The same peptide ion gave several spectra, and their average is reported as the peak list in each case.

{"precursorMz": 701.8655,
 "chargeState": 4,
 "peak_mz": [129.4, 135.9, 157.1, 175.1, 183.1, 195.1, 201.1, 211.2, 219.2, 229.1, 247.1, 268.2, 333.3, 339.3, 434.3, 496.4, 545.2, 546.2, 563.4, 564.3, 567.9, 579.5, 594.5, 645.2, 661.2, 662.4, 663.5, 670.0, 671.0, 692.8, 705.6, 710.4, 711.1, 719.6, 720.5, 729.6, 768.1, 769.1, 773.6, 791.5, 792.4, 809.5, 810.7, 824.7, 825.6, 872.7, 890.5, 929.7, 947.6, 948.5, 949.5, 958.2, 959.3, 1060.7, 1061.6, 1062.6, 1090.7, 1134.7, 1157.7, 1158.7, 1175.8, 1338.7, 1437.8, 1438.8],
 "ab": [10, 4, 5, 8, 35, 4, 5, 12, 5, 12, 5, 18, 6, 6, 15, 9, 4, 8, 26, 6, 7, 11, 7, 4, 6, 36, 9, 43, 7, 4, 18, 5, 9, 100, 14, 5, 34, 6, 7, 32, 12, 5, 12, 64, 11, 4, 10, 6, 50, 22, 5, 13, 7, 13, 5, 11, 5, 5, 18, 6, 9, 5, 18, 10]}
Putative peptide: DMTPAHRPIDFGVPIPIGVEVETSAR
Certainty: 0.99
Molecular formula: C124H198N34O38S
Theoretical neutral mass: 2803.4327 Da
Intensity explained: 69%
Backbone bonds with an ion: 16 of 25
Fragment matches: 157.1 is y1-H2O; 175.1 is y1; 219.2 is a2; 229.1 is b2-H2O; 247.1 is b2; 333.3 is y3; 434.3 is y4; 563.4 is y5; 564.3 is y5 iso1; 567.9 is b10 2+; 579.5 is y11 2+; 662.4 is y6; 663.5 is y6 iso1; 670.0 is b12 2+; 710.4 is b13-H2O 2+; 719.6 is b13 2+; 768.1 is b14 2+; 791.5 is y7; 809.5 is b7; 824.7 is b15 2+; 890.5 is y8; 929.7 is b17 2+; 947.6 is y9; 948.5 is y9 iso1; 958.2 is b18 2+; 1060.7 is y10; 1061.6 is y10 iso1; 1134.7 is b10; 1157.7 is y11; 1158.7 is y11 iso1; 1338.7 is b12; 1437.8 is b13; 1438.8 is b13 iso1

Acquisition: The sample under study is from Zea mays. Dissociation method: HCD. MS2 resolution: low (0.5 m/z tolerance).